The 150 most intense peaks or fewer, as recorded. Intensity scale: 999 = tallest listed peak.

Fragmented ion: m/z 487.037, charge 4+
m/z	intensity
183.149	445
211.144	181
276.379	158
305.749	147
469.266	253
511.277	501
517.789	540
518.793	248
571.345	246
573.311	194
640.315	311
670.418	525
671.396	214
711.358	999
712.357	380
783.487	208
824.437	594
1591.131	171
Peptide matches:
* KTLIDVLQPLIAEHQAR	0.99
Mods: none
Elemental formula: C87H149N25O25
Explained intensity: 85%
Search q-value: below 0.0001
Taxon: Mus musculus
Residues whose order the peaks leave open: K1-D5, H14-R17
Identified fragments: 183.15 internal PL-CO; 211.14 internal PL; 469.27 y8^2+; 511.28 y4; 517.79 y9^2+; 571.35 b5; 573.31 y10-NH3^2+; 640.32 y5; 670.42 b6; 711.36 y6; 712.36 y6 iso1; 783.49 b7; 824.44 y7

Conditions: organism=Mus musculus. Digestion: trypsin. Instrument used: Orbitrap Exploris 480. Fragmentation used: HCD.